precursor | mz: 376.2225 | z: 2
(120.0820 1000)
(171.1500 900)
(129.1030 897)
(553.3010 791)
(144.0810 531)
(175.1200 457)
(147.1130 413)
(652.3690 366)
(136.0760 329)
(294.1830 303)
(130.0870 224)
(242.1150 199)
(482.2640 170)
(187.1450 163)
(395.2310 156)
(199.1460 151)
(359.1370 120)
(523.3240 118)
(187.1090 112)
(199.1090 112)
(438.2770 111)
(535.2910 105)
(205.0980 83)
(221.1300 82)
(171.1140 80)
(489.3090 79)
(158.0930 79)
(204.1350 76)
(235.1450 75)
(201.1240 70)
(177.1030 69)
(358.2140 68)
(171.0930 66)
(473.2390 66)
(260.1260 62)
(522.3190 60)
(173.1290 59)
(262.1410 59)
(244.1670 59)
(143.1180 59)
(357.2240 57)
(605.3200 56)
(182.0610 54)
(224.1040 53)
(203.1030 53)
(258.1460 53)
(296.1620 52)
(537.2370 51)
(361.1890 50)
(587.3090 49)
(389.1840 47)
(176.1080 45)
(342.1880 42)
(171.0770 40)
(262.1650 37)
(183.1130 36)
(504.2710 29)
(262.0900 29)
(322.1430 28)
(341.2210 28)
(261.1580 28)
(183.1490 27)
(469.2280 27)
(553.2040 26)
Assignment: VVASTFK
Certainty: 99%
Other possibilities: none in contention
Formula: C35H58N8O10 | Monoisotopic mass: 750.4276 Da | Residues whose order the peaks leave open: none
Peak annotations: 147.1130 y1, 294.1830 y2, 395.2310 y3, 482.2640 y4, 553.3010 y5, 652.3690 y6, 199.1460 b2, 129.1030 y1-H2O, 130.0870 y1-NH3, 535.2910 y5-H2O, 171.1500 a2, 143.1180 internal VA-CO, 171.1140 internal VA, 242.1150 internal AST-H2O, 258.1460 internal VAS, 260.1260 internal AST, 120.0820 imm F

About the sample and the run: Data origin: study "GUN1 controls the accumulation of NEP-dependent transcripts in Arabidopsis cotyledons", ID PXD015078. Organism(s): Arabidopsis thaliana. The digesting enzyme was trypsin. Run on Q Exactive.